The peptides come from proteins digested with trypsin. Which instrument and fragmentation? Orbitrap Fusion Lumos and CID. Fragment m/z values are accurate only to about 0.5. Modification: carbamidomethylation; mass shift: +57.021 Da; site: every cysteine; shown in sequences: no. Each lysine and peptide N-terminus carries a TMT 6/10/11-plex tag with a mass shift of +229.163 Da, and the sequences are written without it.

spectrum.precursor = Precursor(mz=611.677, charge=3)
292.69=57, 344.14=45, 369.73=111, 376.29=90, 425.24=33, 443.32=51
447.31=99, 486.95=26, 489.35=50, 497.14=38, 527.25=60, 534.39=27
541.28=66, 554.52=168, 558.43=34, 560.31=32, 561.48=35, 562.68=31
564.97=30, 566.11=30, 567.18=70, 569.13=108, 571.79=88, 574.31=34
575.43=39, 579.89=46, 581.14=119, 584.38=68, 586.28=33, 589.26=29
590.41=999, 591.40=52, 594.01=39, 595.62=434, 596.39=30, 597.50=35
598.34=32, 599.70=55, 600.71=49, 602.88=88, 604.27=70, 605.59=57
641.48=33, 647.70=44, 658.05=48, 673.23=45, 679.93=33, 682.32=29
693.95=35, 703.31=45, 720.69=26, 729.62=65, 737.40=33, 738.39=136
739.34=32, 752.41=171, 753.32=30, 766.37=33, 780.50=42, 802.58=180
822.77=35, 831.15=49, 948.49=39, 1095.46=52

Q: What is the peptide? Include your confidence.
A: M[Oxidation]LYVPVM[Oxidation]PGHAK - almost certain

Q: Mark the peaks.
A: 369.73 is y5++, 376.29 is y1, 443.32 is y6++, 447.31 is y2, 541.28 is y8++, 584.38 is y3, 590.41 is y9++, 641.48 is y4, 693.95 is b10++, 738.39 is y5, 739.34 is y5 isotope, 752.41 is b4, 753.32 is b4 isotope, 948.49 is b6

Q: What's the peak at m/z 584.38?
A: The peak at m/z 584.38 is y3: the last 3 residues (HAK), charge 1+.

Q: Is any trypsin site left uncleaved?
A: No.

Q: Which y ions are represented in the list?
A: y1, y2, y3, y4, y5, y6, y8 and y9.